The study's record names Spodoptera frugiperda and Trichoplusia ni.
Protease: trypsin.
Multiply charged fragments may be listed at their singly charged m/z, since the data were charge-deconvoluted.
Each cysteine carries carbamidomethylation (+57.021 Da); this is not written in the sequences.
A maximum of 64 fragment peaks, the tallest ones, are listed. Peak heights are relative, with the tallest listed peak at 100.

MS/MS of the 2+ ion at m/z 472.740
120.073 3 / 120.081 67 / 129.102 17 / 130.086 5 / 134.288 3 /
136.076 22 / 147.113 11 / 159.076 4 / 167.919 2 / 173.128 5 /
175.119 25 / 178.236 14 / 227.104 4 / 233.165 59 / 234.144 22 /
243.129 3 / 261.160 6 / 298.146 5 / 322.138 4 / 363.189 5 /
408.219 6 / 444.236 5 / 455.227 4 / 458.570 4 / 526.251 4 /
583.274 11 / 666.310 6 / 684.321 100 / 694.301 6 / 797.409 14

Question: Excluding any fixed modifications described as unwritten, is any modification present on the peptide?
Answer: No, nothing to report.

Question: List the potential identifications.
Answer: FLTGYESK
Confidence: confident, 99%
Alternatives: none

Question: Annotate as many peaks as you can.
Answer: Imm-F (120.081), y1-H2O (129.102), y1-NH3 (130.086), Imm-Y (136.076), y1 (147.113), internal TG (159.076), a2 (233.165), y2 (234.144), b2 (261.160), internal TGY (322.138), y3 (363.189), y4 (526.251), y5 (583.274), y6-H2O (666.310), y6 (684.321), y7 (797.409)

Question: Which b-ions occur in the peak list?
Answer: b2.

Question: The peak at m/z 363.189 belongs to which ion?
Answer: At m/z 363.189 the ion is y3, which denotes the last 3 residues (ESK), charge 1+.

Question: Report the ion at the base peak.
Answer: m/z 684.321 represents y6, namely the last 6 residues (TGYESK), charge 1+.

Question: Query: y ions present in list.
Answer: y1, y2, y3, y4, y5, y6 and y7.